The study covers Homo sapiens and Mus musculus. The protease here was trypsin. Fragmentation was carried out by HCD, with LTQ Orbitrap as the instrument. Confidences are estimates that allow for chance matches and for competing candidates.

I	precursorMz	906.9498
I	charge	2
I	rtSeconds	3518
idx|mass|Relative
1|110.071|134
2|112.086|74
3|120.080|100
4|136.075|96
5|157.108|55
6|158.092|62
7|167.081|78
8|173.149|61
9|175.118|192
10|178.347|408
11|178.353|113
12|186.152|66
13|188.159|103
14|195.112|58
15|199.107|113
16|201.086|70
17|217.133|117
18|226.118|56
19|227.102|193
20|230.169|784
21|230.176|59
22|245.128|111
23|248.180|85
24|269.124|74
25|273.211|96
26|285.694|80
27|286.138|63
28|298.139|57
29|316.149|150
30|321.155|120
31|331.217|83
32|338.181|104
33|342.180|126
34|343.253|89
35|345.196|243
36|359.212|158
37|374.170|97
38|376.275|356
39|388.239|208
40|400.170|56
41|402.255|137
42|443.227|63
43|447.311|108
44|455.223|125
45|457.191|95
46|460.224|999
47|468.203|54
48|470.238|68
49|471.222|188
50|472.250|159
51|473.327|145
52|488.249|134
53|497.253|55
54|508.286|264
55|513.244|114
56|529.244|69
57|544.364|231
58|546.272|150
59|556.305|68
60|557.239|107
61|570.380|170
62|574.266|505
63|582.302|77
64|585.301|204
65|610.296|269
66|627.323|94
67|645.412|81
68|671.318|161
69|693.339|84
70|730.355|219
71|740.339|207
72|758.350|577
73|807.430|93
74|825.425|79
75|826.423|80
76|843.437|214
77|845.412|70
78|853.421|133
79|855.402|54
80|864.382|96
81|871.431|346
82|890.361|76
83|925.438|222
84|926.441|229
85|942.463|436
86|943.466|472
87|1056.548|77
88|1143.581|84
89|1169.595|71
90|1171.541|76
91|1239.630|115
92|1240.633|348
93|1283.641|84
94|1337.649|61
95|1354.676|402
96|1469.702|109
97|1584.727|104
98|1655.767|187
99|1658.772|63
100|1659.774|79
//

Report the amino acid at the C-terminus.
Alanine, A.

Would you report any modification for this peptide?
Yes. Modification entry: a TMT 6/10/11-plex tag on the N-terminus.

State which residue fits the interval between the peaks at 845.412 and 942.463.
The match is proline (P): gap 97.051, residue mass 97.053.

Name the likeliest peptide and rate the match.
(tmt)-DDNPSLPPFERPEA (near certain, 99%)

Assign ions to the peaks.
imm. R-NH3 112.09; imm. F 120.08; y(2)-H2O 201.09; intact tag 230.17; y(3)-H2O 298.14; y(3) 316.15; internal PPF 342.18; b(1) 345.20; internal PFE 374.17; y(4)-NH3 455.22; b(2) 460.22; internal PPFE 471.22; y(4) 472.25; a(3) 546.27; b(3)-NH3 557.24; b(3) 574.27; internal PPFER 627.32; b(4) 671.32; y(6)-H2O 730.36; b(5)-H2O 740.34; b(5) 758.35; a(6) 843.44; y(7) 845.41; b(6)-H2O 853.42; b(6) 871.43; y(8)-NH3 925.44; y(8)-NH3 isotope 926.44; y(8) 942.46; y(8) isotope 943.47; y(11) 1239.63

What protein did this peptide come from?
Albumin (Alb, P07724, Mus musculus), residues 131 to 144.

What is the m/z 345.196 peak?
m/z 345.196, ion b(1), the first residue (D), charge 1+.

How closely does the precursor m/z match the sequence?
We calculate m/z 906.9519, so the error is -2.3 ppm.

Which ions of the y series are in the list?
y3, y4, y7, y8 and y11.